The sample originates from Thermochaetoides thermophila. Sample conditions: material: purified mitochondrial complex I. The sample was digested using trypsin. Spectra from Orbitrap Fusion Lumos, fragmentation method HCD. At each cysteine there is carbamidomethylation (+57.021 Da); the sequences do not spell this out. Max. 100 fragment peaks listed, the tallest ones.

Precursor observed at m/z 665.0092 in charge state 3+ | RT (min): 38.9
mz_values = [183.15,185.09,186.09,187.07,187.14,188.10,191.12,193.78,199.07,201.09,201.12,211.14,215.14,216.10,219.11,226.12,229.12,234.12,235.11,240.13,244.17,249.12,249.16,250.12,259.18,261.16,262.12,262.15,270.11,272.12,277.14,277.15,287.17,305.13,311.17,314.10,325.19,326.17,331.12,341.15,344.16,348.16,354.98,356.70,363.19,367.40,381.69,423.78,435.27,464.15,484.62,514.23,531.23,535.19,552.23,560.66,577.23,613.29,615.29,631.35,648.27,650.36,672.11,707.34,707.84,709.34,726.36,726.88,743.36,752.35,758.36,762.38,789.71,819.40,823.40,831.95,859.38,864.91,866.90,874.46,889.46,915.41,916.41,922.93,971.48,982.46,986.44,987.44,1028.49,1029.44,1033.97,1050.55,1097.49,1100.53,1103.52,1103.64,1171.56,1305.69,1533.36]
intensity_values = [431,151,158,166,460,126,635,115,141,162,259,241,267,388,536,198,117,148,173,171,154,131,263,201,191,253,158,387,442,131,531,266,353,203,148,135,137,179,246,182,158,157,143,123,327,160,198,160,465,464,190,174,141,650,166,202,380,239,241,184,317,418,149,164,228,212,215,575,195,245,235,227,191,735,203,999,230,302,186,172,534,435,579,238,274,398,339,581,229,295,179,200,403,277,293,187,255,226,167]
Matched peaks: 188.10 a2; 199.07 b2-NH3; 216.10 b2; 314.10 b3-NH3; 331.12 b3; 363.19 y3; 726.88 y13^2+; 831.95 y15^2+; 889.46 y16^2+; 1103.64 y10; 1305.69 y12
Shortlist:
1. TNDPIFSDGSKEILITDK	0.90
Modified residues: none; Precursor error: +0.3 ppm; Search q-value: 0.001; From protein: Putative lipid-binding protein (CTHT_0056130, G0SC68); Location: 627-644; Protein's organism: Chaetomium thermophilum; Order taken from the database: T1-N2, P4-I5, S7-D8, G9-I15, T16-K18
Looks chimeric with: FAEETGGQALAGGWTHDSR, charge 3, m/z 663.97; its peaks: 219.11 b2; 262.15 y2; 348.16 b3; 615.29 y5; 915.41 y8; 986.44 y9